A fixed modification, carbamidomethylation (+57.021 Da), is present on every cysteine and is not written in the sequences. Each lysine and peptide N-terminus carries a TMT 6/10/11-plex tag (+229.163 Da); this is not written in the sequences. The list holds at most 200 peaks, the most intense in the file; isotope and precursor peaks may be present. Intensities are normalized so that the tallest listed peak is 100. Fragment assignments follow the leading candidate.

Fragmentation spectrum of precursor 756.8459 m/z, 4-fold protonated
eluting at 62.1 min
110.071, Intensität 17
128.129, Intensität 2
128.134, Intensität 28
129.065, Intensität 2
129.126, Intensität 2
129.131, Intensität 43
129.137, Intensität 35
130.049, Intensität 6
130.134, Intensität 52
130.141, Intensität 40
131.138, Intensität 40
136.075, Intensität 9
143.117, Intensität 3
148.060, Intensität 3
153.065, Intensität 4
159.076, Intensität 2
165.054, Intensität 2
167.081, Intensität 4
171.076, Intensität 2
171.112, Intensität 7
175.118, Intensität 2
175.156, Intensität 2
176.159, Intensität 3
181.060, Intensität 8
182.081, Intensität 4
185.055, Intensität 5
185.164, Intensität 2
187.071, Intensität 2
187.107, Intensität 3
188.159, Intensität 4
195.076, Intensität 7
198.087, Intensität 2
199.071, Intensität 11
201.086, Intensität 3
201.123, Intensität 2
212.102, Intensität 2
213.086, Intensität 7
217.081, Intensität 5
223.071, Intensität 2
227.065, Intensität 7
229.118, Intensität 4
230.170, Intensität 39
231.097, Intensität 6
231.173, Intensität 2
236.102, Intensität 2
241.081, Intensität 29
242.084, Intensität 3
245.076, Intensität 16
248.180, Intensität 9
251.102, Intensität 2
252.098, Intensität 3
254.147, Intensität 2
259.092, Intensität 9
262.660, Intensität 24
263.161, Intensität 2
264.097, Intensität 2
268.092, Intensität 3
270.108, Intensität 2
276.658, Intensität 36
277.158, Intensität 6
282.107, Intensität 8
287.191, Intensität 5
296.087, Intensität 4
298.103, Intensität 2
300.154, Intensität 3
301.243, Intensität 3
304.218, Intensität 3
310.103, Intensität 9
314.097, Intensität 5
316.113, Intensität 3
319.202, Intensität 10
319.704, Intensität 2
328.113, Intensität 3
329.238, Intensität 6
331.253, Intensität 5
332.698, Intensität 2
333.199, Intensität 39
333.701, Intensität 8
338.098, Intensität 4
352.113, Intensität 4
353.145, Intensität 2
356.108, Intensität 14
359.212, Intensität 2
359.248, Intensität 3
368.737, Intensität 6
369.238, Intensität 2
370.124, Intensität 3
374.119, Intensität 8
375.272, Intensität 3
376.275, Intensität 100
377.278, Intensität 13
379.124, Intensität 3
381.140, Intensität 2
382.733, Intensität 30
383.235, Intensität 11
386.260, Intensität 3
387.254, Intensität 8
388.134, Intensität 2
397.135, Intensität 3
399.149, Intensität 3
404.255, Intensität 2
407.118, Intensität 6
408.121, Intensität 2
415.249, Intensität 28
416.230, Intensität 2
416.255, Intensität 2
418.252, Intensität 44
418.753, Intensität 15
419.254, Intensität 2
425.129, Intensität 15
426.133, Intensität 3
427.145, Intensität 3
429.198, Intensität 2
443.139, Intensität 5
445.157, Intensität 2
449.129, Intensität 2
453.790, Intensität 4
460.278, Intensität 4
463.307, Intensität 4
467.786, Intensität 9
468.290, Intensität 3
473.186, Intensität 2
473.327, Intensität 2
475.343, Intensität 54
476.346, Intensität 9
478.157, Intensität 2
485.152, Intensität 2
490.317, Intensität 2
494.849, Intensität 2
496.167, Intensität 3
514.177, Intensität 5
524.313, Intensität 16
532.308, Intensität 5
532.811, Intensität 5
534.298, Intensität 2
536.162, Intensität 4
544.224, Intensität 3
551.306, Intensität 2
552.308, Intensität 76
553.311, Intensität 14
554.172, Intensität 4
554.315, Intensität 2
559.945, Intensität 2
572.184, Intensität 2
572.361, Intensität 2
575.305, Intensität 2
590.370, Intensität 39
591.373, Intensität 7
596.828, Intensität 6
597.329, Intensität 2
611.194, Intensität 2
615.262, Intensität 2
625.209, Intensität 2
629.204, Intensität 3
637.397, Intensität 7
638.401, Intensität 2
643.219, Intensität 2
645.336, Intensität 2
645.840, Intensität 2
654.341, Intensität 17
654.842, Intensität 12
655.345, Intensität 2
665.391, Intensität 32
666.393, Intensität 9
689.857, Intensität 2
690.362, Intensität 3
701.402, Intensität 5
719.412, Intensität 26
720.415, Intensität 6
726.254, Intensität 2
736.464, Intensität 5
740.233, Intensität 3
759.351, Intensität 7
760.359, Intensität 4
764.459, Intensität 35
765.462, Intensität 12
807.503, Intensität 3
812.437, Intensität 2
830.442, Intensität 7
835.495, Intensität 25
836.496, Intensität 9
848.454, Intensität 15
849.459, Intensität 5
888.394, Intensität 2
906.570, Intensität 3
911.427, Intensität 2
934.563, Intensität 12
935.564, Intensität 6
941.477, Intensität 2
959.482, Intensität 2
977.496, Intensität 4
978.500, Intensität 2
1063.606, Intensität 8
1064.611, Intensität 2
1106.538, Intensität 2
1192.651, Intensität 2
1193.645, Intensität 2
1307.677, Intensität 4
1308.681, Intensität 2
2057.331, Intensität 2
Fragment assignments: 110.071 (H immonium) | 128.129 (reporter) | 128.134 (reporter) | 129.126 (reporter) | 129.131 (reporter) | 129.137 (reporter) | 130.134 (reporter) | 130.141 (reporter) | 131.138 (reporter) | 143.117 (internal-VA-CO) | 159.076 (internal-DA-CO) | 171.112 (internal-VA) | 187.071 (internal-DA) | 201.086 (internal-AE) | 201.123 (internal-VE-CO) | 217.081 (internal-ED-CO) | 227.065 (internal-ED-H2O) | 229.118 (internal-VE) | 230.170 (whole tag) | 231.097 (internal-EE-CO) | 231.173 (whole tag iso1) | 241.081 (internal-EE-H2O) | 242.084 (internal-EE-H2O iso1) | 245.076 (internal-ED) | 259.092 (internal-EE) | 276.658 (b3(2+)) | 277.158 (b3(2+) iso1) | 287.191 (b1) | 298.103 (internal-EDA-H2O) | 300.154 (internal-AVE) | 316.113 (internal-EDA) | 333.199 (b4(2+)) | 333.701 (b4(2+) iso1) | 356.108 (internal-EED-H2O) | 359.248 (y1-NH3) | 370.124 (internal-EEE-H2O) | 374.119 (internal-EED) | 376.275 (y1) | 377.278 (y1 iso1) | 382.733 (b5(2+)) | 383.235 (b5(2+) iso1) | 387.254 (a2) | 388.134 (internal-EEE) | 415.249 (b2) | 416.255 (b2 iso1) | 418.252 (b6(2+)) | 418.753 (b6(2+) iso1) | 419.254 (b6(2+) iso2) | 429.198 (internal-AVEE) | 445.157 (internal-EEDA) | 467.786 (b7(2+)) | 468.290 (b7(2+) iso1) | 473.186 (internal-VEED) | 475.343 (y2) | 476.346 (y2 iso1) | 524.313 (a3) | 532.308 (b8(2+)) | 532.811 (b8(2+) iso1) | 534.298 (b3-H2O) | 552.308 (b3) | 553.311 (b3 iso1) | 554.315 (b3 iso2) | 572.361 (y3-H2O) | 590.370 (y3) | 591.373 (y3 iso1) | 596.828 (b9(2+)) | 597.329 (b9(2+) iso1) | 637.397 (a4) | 638.401 (a4 iso1) | 645.336 (b10-H2O(2+)) | 645.840 (b10-H2O(2+) iso1) | 654.341 (b10(2+)) | 654.842 (b10(2+) iso1) | 655.345 (b10(2+) iso2) | 665.391 (b4) | 666.393 (b4 iso1) | 689.857 (b11(2+)) | 690.362 (b11(2+) iso1) | 701.402 (y4-H2O) | 719.412 (y4) | 720.415 (y4 iso1) | 736.464 (a5) | 764.459 (b5) | 765.462 (b5 iso1) | 807.503 (a6) | 830.442 (y5-H2O) | 835.495 (b6) | 836.496 (b6 iso1) | 848.454 (y5) | 849.459 (y5 iso1) | 906.570 (a7) | 934.563 (b7) | 935.564 (b7 iso1) | 959.482 (y6-H2O) | 977.496 (y6) | 978.500 (y6 iso1) | 1063.606 (b8) | 1064.611 (b8 iso1) | 1106.538 (y7) | 1192.651 (b9) | 1193.645 (b9 iso1) | 1307.677 (b10) | 1308.681 (b10 iso1)
ID: GQHLVAVEEDAES[+79.9663]EDEEEEDVK
Estimated probability: 99%
Modified residues: phosphorylation on S13; Calculated monoisotopic mass: 3023.3538 Da; Intensity explained: 79%; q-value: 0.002; Measured neutral mass: 3023.354 Da; Peptide ends: one end was not made by the enzyme

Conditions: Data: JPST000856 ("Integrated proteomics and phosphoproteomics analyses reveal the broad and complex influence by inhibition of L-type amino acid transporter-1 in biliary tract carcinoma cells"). Sample origin: Homo sapiens. Sample details: strain: KKU-100; material: biliary tract cancer cells; extract: IMAC phosphopeptide enrichment. Digested with trypsin. Acquisition instrument: Q Exactive.